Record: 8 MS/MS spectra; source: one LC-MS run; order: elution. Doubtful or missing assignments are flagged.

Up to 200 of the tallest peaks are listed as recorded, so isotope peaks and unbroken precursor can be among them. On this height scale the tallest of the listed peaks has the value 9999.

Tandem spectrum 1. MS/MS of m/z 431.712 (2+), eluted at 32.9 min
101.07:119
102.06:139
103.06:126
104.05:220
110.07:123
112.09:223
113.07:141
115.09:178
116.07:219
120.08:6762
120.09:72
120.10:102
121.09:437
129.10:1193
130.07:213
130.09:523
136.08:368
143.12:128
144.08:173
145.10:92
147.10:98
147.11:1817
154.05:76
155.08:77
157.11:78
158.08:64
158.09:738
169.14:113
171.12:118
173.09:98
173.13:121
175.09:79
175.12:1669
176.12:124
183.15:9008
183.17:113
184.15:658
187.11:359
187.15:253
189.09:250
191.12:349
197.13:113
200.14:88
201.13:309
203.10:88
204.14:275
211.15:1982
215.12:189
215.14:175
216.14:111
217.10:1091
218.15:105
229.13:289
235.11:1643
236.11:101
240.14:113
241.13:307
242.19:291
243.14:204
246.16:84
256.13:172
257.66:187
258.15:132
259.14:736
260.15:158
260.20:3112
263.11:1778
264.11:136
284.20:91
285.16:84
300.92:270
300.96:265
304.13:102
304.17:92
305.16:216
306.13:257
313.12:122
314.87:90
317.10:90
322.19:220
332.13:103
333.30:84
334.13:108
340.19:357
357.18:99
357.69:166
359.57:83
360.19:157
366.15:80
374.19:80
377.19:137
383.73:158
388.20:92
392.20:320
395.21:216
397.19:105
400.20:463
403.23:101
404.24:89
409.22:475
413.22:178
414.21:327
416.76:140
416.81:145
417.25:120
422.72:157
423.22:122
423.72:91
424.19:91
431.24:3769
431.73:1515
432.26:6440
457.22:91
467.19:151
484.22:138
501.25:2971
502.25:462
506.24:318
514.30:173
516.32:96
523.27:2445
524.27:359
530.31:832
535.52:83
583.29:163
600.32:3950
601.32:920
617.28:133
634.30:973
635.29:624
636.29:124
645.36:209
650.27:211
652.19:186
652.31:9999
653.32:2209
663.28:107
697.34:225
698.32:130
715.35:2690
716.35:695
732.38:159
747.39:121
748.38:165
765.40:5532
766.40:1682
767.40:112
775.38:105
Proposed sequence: FDVTD[Dehydrated]QR
Confidence: 0.85
Close rivals: other (0.15)
Molecular formula: C37H55N11O13 | Calculated monoisotopic mass: 861.3981 Da | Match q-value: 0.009 | Residues the ladder does not order: D5-Q6
Identified fragments:
101.07,imm. Q
112.09,imm. R-NH3
120.08,imm. F
121.09,imm. F M+1
157.11,y1-H2O
158.09,y1-NH3
175.12,y1
176.12,y1 M+1
235.11,a2
236.11,a2 M+1
263.11,b2
264.11,b2 M+1
400.20,y3
484.22,y4-NH3
501.25,y4
502.25,y4 M+1
583.29,y5-NH3
600.32,y5
601.32,y5 M+1
697.34,y6-H2O
698.32,y6-NH3
715.35,y6
716.35,y6 M+1

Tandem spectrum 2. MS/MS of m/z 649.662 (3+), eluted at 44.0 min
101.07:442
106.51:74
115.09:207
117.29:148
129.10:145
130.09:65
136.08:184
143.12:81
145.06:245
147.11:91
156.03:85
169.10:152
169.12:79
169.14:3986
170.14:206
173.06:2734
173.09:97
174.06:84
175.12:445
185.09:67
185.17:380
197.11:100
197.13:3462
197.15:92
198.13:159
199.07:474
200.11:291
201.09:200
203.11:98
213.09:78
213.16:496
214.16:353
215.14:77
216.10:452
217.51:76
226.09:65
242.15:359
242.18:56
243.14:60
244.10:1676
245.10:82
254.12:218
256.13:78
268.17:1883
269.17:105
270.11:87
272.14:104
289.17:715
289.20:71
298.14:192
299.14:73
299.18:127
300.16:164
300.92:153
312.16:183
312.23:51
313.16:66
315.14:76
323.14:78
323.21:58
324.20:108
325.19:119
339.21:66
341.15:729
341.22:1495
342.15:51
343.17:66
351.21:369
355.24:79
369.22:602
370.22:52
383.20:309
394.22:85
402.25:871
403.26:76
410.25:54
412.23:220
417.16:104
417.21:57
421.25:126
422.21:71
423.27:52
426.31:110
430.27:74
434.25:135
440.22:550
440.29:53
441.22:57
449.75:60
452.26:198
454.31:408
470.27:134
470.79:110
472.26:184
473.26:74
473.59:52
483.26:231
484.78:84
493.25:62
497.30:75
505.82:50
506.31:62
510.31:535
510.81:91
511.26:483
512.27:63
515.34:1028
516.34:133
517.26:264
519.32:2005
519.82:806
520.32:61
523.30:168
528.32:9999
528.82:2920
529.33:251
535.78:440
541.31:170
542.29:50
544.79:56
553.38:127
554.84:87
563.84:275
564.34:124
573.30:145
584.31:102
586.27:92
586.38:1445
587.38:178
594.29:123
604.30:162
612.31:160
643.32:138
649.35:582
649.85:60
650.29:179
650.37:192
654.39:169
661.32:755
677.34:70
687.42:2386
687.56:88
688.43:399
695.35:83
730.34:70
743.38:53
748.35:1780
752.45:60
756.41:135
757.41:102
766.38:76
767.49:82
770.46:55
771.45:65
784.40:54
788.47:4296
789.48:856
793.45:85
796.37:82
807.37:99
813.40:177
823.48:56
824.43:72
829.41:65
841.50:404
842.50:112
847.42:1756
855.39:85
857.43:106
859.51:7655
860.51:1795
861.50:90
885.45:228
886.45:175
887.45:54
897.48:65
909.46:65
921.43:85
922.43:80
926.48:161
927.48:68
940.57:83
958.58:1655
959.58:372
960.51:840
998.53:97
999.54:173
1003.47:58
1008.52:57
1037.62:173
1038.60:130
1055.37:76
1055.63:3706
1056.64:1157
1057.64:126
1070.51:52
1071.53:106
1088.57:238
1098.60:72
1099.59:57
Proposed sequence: no reliable match

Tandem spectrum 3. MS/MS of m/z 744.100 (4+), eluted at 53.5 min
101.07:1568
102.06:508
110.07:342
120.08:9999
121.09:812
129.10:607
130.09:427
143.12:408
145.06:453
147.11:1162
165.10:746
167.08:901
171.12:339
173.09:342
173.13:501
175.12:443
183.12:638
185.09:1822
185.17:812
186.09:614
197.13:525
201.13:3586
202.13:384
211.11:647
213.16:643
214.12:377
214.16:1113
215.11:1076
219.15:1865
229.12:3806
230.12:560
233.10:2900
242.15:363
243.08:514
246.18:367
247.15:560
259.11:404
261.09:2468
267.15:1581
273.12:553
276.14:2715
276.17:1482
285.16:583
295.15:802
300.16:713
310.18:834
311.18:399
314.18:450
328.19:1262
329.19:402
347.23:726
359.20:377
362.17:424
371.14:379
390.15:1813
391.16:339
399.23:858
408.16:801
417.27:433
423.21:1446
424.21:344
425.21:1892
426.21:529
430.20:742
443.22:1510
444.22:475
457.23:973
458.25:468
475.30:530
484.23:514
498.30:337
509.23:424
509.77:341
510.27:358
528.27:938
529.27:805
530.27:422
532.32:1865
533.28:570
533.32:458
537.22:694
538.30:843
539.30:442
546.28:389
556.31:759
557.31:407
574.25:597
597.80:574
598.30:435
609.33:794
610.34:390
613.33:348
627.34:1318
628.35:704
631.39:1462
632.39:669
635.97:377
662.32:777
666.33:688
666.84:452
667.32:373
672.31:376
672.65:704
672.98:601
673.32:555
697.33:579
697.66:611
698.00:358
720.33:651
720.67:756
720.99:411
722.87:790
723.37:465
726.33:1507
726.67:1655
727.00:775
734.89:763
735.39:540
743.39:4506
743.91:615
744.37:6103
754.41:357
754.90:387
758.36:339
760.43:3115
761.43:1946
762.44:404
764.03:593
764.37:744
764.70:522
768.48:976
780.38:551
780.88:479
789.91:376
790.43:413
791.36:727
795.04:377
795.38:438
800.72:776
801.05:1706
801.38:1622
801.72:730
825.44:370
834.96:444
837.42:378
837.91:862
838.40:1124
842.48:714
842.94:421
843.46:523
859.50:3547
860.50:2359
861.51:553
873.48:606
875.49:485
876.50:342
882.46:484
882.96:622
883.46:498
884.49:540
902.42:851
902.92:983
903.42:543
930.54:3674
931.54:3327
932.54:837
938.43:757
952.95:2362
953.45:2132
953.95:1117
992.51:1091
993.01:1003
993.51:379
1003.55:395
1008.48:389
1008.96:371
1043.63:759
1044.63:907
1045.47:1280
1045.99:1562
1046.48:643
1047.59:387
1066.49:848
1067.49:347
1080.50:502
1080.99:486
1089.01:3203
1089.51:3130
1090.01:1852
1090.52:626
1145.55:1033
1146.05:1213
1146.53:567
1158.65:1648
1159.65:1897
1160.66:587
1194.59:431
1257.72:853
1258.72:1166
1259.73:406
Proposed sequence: EMFFQISGQTEDDLHKQFEEGAETR picked at isotope +1
Confidence: 0.98
Molecular formula: C128H190N34O46S | Calculated monoisotopic mass: 2971.3294 Da | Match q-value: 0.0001 | Residues the ladder does not order: E1-M2, F4-Q5, G8-Q9, G21-E23
Identified fragments:
101.07,imm. Q
102.06,a1
110.07,imm. H
120.08,imm. F
121.09,imm. F M+1
175.12,y1
233.10,a2
243.08,b2-H2O
261.09,b2
273.12,int SGQ
276.17,y2
390.15,b3-H2O
391.16,b3-H2O M+1
408.16,b3
423.21,int FFQ
424.21,int FFQ M+1
533.28,y5
537.22,b4-H2O
597.80,y10^2
598.30,y10^2 M+1
662.32,y6
666.33,y11^2
697.33,y18^3
697.66,y18^3 M+1
698.00,y18^3 M+2
722.87,y12^2
723.37,y12^2 M+1
764.03,y20^3
780.38,y13^2
780.88,y13^2 M+1
791.36,y7
837.91,y14^2
838.40,y14^2 M+1
902.42,y15^2
902.92,y15^2 M+1
938.43,y8
952.95,y16^2
953.45,y16^2 M+1
953.95,y16^2 M+2
1008.48,y17-NH3^2
1008.96,b17-H2O^2
1066.49,y9
1067.49,y9 M+1
1080.50,y19-NH3^2
1080.99,y19-NH3^2 M+1
1089.01,y19^2
1089.51,y19^2 M+1
1090.01,y19^2 M+2
1145.55,y20^2
1146.05,y20^2 M+1
1194.59,y10

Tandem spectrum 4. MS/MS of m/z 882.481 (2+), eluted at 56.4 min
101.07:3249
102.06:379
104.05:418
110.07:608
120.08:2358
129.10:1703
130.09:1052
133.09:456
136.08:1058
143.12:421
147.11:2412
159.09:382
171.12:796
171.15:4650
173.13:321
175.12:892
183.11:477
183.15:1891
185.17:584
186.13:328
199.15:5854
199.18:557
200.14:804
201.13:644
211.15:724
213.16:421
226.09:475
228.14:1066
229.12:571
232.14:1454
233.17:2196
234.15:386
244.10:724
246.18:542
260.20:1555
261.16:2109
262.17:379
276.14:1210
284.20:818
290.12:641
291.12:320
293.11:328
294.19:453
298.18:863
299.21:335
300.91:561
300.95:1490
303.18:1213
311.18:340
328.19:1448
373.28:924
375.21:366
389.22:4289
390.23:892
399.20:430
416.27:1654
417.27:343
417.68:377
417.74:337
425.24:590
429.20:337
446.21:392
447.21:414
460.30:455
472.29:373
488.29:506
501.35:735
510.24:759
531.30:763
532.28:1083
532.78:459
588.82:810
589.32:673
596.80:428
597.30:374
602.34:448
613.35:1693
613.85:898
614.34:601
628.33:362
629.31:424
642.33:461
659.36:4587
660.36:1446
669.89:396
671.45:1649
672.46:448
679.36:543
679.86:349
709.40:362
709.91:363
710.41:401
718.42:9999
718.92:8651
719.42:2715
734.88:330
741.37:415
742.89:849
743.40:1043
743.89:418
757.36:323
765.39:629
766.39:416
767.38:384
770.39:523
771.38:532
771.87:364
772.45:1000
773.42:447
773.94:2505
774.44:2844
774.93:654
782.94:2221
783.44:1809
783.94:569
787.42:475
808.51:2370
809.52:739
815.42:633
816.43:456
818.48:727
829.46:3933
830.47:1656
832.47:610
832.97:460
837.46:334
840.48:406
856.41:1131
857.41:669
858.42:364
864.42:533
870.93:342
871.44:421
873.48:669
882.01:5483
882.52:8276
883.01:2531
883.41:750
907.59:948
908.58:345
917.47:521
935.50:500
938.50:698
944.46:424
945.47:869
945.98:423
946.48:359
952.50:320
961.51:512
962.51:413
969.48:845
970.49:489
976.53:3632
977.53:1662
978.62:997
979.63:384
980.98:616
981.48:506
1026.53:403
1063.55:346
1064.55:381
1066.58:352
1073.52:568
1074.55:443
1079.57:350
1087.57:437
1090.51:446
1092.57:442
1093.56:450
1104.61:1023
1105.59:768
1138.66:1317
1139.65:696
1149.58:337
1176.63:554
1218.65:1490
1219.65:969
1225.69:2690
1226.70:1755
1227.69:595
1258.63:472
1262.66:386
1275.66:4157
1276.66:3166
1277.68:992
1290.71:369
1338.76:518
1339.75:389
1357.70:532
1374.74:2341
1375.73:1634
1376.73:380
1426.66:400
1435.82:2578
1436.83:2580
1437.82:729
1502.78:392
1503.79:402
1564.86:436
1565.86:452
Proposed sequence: LFQVGNQFGIGADIAGR picked at isotope +1
Confidence: 0.99
Molecular formula: C79H123N23O23 | Calculated monoisotopic mass: 1761.9162 Da | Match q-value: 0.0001 | From protein: ATP-dependent RecD2 DNA helicase (recD2, A0A9Q3XUQ9) | Residues the ladder does not order: L1-F2, G5-N6, G9-I10
Identified fragments:
101.07,imm. Q
120.08,imm. F
175.12,y1
228.14,int GIG
232.14,y2
233.17,a2
244.10,int GAD
261.16,b2
262.17,b2 M+1
303.18,y3
375.21,int FQV
389.22,b3
390.23,b3 M+1
399.20,int QVGN
416.27,y4
417.27,y4 M+1
447.21,int GNQF
460.30,a4
488.29,b4
531.30,y5
602.34,y6
642.33,b6-NH3
659.36,b6
660.36,b6 M+1
679.36,y14-NH3^2
679.86,y14-NH3^2 M+1
742.89,y15-H2O^2
743.40,y15-H2O^2 M+1
743.89,y15-H2O^2 M+2
770.39,b7-NH3
771.38,b7-NH3 M+1
787.42,b7
829.46,y9
830.47,y9 M+1
917.47,b8-NH3
976.53,y10
977.53,y10 M+1
1087.57,b10-NH3
1104.61,b10
1258.63,y13-NH3
1275.66,y13
1276.66,y13 M+1
1357.70,y14-NH3
1374.74,y14
1375.73,y14 M+1
1376.73,y14 M+2
1502.78,y15

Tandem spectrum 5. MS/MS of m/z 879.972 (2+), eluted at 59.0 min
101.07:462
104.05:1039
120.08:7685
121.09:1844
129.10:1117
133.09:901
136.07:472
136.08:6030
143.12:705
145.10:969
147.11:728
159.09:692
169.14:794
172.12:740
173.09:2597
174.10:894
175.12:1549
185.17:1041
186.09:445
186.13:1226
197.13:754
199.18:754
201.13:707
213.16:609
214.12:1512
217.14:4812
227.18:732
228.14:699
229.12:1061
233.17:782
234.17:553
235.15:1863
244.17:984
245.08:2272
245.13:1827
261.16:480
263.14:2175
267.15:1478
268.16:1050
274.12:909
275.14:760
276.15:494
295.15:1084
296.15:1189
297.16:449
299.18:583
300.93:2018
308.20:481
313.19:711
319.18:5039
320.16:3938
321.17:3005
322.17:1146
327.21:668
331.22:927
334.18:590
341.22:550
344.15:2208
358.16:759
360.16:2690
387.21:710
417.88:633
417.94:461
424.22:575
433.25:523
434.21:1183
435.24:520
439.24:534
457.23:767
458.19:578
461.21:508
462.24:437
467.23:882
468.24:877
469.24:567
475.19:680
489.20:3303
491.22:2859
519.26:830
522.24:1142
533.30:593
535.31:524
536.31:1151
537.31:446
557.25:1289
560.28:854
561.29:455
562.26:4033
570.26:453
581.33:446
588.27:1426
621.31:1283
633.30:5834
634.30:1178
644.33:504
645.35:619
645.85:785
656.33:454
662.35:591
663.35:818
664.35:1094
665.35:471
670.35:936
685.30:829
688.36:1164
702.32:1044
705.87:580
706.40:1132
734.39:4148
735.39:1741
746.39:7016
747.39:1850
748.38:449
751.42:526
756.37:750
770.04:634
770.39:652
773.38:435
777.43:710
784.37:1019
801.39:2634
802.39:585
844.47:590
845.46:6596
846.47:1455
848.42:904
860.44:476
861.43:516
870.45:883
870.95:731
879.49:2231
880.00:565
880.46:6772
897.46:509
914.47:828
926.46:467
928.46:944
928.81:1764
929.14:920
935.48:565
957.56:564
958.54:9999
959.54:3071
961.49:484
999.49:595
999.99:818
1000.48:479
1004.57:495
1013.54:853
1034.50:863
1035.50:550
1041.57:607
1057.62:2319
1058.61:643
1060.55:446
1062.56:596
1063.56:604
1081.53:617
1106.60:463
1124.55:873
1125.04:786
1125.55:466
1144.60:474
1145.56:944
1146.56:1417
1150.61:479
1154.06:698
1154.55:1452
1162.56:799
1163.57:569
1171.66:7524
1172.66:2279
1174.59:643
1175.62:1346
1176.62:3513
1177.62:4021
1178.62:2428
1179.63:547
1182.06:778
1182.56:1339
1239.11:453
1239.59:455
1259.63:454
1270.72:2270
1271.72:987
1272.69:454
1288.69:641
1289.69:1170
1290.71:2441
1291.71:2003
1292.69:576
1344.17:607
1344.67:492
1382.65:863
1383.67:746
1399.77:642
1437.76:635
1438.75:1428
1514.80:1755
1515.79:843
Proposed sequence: MIDEVNVLVLAAGN[Deamidated]GSR
Confidence: 0.98
Molecular formula: C74H127N21O26S | Calculated monoisotopic mass: 1757.8982 Da | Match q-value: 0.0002 | Residues the ladder does not order: M1-I2, G13-N14, G15-S16
Identified fragments:
104.05,imm. M
175.12,y1
185.17,int VL-CO
186.13,int VN-CO
201.13,int ID-CO
213.16,int VL
214.12,int VN
217.14,a2
229.12,int ID
245.08,int DE
245.13,b2
313.19,int VNV
319.18,y3
327.21,int NVL
344.15,int DEV
358.16,int IDE
360.16,b3
457.23,int IDEV
461.21,a4
489.20,b4
491.22,y5
560.28,a5
561.29,a5 M+1
562.26,y6
570.26,b5-H2O
588.27,b5
633.30,y7
634.30,y7 M+1
685.30,b6-NH3
702.32,b6
746.39,y8
747.39,y8 M+1
784.37,b7-NH3
801.39,b7
802.39,b7 M+1
845.46,y9
846.47,y9 M+1
897.46,b8-NH3
914.47,b8
958.54,y10
959.54,y10 M+1
1013.54,b9
1057.62,y11
1058.61,y11 M+1
1171.66,y12
1172.66,y12 M+1
1270.72,y13
1271.72,y13 M+1
1399.77,y14
1514.80,y15

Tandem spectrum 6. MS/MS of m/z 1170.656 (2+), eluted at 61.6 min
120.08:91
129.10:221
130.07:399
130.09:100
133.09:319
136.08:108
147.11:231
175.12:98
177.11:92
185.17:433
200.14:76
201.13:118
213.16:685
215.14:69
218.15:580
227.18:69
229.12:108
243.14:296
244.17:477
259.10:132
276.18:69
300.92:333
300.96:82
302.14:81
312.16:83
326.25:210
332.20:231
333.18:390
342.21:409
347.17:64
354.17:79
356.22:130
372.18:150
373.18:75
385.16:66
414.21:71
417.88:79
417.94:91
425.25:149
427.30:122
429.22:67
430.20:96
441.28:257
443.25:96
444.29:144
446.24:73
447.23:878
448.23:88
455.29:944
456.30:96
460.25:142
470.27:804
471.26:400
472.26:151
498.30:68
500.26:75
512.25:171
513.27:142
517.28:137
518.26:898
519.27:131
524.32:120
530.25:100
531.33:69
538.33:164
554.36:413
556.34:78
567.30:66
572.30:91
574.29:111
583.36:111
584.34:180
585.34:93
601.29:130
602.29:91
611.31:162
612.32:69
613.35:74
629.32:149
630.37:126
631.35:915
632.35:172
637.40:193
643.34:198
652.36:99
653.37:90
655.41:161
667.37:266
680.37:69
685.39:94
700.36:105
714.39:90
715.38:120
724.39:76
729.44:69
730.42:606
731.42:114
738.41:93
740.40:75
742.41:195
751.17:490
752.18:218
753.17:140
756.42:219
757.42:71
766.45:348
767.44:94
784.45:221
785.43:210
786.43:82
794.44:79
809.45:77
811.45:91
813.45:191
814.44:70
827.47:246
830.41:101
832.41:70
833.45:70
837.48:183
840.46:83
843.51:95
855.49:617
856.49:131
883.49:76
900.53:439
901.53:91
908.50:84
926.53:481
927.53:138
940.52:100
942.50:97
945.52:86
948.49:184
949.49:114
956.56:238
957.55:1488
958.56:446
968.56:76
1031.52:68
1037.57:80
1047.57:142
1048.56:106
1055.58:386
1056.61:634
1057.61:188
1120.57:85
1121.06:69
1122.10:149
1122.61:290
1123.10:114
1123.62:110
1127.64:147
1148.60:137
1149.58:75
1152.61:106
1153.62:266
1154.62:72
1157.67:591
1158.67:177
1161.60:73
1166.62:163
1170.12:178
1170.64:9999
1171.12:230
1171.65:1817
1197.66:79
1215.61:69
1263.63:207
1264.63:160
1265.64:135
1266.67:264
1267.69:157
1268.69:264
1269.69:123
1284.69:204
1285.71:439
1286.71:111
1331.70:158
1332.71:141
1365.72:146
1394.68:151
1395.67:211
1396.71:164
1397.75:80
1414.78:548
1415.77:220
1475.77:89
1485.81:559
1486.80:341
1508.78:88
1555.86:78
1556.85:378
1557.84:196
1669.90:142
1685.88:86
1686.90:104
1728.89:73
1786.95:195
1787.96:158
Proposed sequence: VIIEVTEAAEQTVGGIVLANN[Deamidated]AK
Confidence: 0.90
Close rivals: VIIEVTEAAEQTVGGIVLAN[Deamidated]NAK (0.10)
The fragments leave the site open.
Molecular formula: C102H174N26O36 | Calculated monoisotopic mass: 2339.2584 Da | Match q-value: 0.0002 | Residues the ladder does not order: V1-I2
Identified fragments (top candidate):
129.10,y1-H2O
130.09,y1-NH3
147.11,y1
185.17,a2
200.14,y2-H2O
201.13,y2-NH3
213.16,b2
215.14,int IE-CO
218.15,y2
227.18,int II
229.12,int EV
243.14,int IE
302.14,int TEA
326.25,b3
333.18,y3
342.21,int IEV
356.22,int IIE
414.21,int LANN[Deamidated]
427.30,a4
429.22,y4-H2O
430.20,y4-NH3
443.25,int IEVT
447.23,y4
448.23,y4 M+1
455.29,b4
456.30,b4 M+1
518.26,y5
519.27,y5 M+1
554.36,b5
631.35,y6
632.35,y6 M+1
637.40,b6-H2O
655.41,b6
730.42,y7
731.42,y7 M+1
766.45,b7-H2O
784.45,b7
837.48,b8-H2O
843.51,y8
855.49,b8
856.49,b8 M+1
883.49,y9-NH3
900.53,y9
901.53,y9 M+1
926.53,b9
927.53,b9 M+1
940.52,y10-NH3
957.55,y10
958.56,y10 M+1
1037.57,b10-H2O
1055.58,b10
1056.61,y11
1057.61,y11 M+1
1157.67,y12
1158.67,y12 M+1
1166.62,b11-NH3
1266.67,b12-H2O
1268.69,y13-NH3
1269.69,y13-NH3 M+1
1284.69,b12
1397.75,y14-NH3
1414.78,y14
1415.77,y14 M+1
1485.81,y15
1556.85,y16
1685.88,y17
1686.90,y17 M+1
1786.95,y18
1787.96,y18 M+1

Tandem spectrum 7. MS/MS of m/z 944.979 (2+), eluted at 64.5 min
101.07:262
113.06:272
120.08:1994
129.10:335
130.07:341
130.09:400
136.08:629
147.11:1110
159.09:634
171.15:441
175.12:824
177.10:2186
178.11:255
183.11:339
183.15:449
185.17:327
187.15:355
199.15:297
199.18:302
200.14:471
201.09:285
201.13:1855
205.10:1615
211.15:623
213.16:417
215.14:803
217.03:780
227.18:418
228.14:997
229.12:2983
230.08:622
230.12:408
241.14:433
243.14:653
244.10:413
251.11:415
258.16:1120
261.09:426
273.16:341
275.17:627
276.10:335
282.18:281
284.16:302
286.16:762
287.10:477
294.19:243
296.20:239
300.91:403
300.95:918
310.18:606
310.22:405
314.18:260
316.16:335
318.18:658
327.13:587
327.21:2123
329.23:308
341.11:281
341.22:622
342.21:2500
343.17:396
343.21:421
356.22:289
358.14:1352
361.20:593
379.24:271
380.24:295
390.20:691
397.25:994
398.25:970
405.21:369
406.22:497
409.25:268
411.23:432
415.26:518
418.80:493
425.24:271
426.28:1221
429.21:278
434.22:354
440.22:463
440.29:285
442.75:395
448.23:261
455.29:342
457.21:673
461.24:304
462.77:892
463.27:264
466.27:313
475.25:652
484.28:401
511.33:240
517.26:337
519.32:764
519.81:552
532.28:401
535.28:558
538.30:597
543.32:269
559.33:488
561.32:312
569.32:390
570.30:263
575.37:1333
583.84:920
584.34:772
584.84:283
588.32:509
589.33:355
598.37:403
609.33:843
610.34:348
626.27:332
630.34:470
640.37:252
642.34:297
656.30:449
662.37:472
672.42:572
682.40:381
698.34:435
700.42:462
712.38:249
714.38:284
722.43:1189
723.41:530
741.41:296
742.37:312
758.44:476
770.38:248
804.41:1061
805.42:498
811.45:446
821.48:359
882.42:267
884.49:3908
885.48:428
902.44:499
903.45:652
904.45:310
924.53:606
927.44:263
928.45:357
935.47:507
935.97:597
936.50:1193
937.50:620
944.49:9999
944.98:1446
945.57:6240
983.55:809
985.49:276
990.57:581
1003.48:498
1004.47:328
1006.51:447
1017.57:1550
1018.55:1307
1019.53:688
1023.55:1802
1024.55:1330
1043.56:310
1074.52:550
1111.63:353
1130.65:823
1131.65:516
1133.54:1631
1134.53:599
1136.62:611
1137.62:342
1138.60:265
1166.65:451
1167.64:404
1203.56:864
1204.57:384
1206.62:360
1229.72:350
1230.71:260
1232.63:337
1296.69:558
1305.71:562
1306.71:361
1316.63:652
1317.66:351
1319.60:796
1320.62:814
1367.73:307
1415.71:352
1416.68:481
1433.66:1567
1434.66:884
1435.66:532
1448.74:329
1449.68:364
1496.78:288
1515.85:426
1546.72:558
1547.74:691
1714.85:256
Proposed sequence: DLIINWDDVSELNWR picked at isotope +1
Confidence: 0.99
Molecular formula: C85H126N22O27 | Calculated monoisotopic mass: 1886.9163 Da | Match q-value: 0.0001 | Residues the ladder does not order: D1-L2, S10-E11
Identified fragments:
159.09,imm. W
175.12,y1
201.13,a2
229.12,b2
230.12,b2 M+1
341.22,int IIN
342.21,b3
343.21,b3 M+1
361.20,y2
455.29,b4
475.25,y3
588.32,y4
589.33,y4 M+1
804.41,y6
805.42,y6 M+1
903.45,y7
904.45,y7 M+1
935.47,p-H2O^2
935.97,p-H2O^2 M+1
985.49,b8
1133.54,y9
1319.60,y10
1433.66,y11
1434.66,y11 M+1
1435.66,y11 M+2
1546.72,y12

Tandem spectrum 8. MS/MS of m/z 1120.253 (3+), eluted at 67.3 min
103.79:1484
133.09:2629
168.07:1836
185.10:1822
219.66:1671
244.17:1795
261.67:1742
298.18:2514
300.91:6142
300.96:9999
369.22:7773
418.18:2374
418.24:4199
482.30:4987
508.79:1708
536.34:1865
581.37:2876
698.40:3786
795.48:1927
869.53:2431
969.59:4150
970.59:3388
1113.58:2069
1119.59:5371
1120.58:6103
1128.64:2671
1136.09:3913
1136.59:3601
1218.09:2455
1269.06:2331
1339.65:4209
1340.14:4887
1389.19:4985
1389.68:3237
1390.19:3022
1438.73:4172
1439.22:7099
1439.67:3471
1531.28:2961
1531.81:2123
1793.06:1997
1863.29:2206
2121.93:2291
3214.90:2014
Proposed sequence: SPIAIVVDEYGGTSGLITDKDIYEELFGTVR picked at isotope +1
Confidence: 0.90
Molecular formula: C151H237N35O51 | Calculated monoisotopic mass: 3356.7028 Da | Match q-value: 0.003 | Residues the ladder does not order: S1-P2, E9-Y10, G11-I22, Y23-R31
Identified fragments:
185.10,b2
298.18,b3
369.22,b4
482.30,b5
581.37,b6
795.48,b8
1113.58,y9
1136.09,y21^2
1136.59,y21^2 M+1
1339.65,y24^2
1340.14,y24^2 M+1
1389.19,y25^2
1438.73,y26^2
1439.22,y26^2 M+1

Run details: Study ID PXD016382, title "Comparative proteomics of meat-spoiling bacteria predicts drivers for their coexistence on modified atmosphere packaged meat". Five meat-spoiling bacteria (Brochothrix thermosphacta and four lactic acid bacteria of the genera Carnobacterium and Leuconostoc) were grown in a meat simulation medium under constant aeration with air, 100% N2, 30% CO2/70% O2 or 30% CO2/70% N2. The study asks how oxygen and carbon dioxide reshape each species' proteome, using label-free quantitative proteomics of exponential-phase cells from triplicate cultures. Sample details: material: bacterial cells; medium: meat simulation medium; time: exponential growth phase. Digest: trypsin. Spectra from Q Exactive HF-X, fragmentation method HCD.